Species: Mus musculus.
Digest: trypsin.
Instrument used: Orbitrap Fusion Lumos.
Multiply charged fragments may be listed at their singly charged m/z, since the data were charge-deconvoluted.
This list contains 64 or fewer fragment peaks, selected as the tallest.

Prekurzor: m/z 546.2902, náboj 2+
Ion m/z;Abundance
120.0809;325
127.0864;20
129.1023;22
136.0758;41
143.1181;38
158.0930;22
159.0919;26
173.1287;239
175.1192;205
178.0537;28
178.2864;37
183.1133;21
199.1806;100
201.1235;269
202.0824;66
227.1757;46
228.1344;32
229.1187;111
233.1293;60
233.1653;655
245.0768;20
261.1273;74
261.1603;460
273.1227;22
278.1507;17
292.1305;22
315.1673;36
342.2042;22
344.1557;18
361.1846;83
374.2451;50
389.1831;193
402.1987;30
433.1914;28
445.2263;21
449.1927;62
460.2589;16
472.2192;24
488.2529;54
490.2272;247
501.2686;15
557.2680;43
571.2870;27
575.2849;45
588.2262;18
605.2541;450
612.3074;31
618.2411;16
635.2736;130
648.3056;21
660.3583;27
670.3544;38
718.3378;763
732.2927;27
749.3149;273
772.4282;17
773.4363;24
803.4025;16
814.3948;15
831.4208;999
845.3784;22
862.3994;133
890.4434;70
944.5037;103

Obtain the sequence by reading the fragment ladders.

Precursor record: m/z 546.2902 | charge 2+ | neutral mass 1090.566 Da.

From the C-terminus, the y series, with water plus one proton (19.018) as its origin:
y1 175.1192: +156.1014 = R
y? 361.1846: +186.0654 = a gap that could be W, or A + D, or E + G
y? 490.2272: +129.0426 = E
y? 605.2541: +115.0269 = D
y? 718.3378: +113.0837 = L/I
y? 831.4208: +113.0830 = L/I
y? 944.5037: +113.0829 = L/I
Between the last y ion and the whole peptide (MH+): 147.07 = F

b-ion ladder, read starting at the N-terminus, from a single proton (1.007):
b2 261.1603: +260.1530 = a gap that could be F + L/I
b3 374.2451: +113.0848 = L/I

These singly charged ions give only part of the sequence: FLLLDE[gap 186.0654]R. Leu and Ile weigh the same, so both are written L.

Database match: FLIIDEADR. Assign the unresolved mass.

186.0654: AD, 186.064 by calculation
Whole peptide: calculated 1090.566 Da, measured 1090.566.

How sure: near certain
Fragment annotation: 831.4208: y7; 718.3378: y6; 233.1653: a2; 261.1603: b2; 605.2541: y5; 120.0809: Imm-F; 201.1235: internal-ID-CO; 490.2272: y4; 175.1192: y1; 229.1187: internal-ID; 944.5037: y8; 199.1806: internal-LI-CO; 361.1846: y3; 374.2451: b3; 227.1757: internal-LI; 472.2192: y4-H2O; 342.2042: internal-IID; 273.1227: y2-NH3; 158.0930: y1-NH3; 245.0768: internal-DE; 588.2262: y5-NH3; 344.1557: y3-NH3; 814.3948: y7-NH3